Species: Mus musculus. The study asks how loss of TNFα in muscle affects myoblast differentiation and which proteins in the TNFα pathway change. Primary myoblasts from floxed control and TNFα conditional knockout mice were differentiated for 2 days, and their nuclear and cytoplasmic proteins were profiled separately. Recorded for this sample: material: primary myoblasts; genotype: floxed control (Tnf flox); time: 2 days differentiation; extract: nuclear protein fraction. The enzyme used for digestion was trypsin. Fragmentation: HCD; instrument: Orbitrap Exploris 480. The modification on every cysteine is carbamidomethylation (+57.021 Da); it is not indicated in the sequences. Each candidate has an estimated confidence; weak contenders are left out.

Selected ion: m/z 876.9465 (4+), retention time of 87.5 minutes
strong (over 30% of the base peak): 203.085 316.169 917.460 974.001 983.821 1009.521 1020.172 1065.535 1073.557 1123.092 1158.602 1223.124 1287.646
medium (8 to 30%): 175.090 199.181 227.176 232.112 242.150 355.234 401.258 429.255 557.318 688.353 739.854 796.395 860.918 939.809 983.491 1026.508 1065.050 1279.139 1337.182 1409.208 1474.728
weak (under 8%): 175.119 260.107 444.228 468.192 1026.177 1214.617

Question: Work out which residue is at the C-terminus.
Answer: R, that is, arginine.

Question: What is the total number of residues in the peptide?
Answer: 31 residues long.

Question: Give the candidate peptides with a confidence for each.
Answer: MALIQMGSVEEAVQALIELHNHDLGENHHLR (99%)

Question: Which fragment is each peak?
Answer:
* 316.17 = b3
* 203.09 = b2
* 1073.56 = y18^2
* 1009.52 = y17^2
* 1287.65 = y22^2
* 1123.09 = y19^2
* 974.00 = y16^2
* 1158.60 = y20^2
* 917.46 = y15^2
* 983.82 = y26^3 13C
* 1223.12 = y21^2
* 1409.21 = y25^2
* 175.09 = a2
* 860.92 = y14^2
* 429.26 = b4
* 242.15 = int. IQ
* 401.26 = a4
* 1026.51 = y27^3 13C
* 983.49 = y26^3
* 199.18 = int. LI-CO
* 939.81 = y25^3
* 557.32 = b5
* 796.40 = y13^2
* 1279.14 = y22-NH3^2
* 1474.73 = y26^2
* 739.85 = y12^2
* 688.35 = b6
* 355.23 = int. LIQ
* 1337.18 = y23^2
* 232.11 = int. QM-CO
* 227.18 = int. LI
* 260.11 = int. QM
* 175.12 = y1
* 1026.18 = y27^3
* 1214.62 = y21-NH3^2

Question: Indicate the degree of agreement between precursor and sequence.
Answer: Referenced to the computed m/z of 876.9423, the error is +4.8 ppm.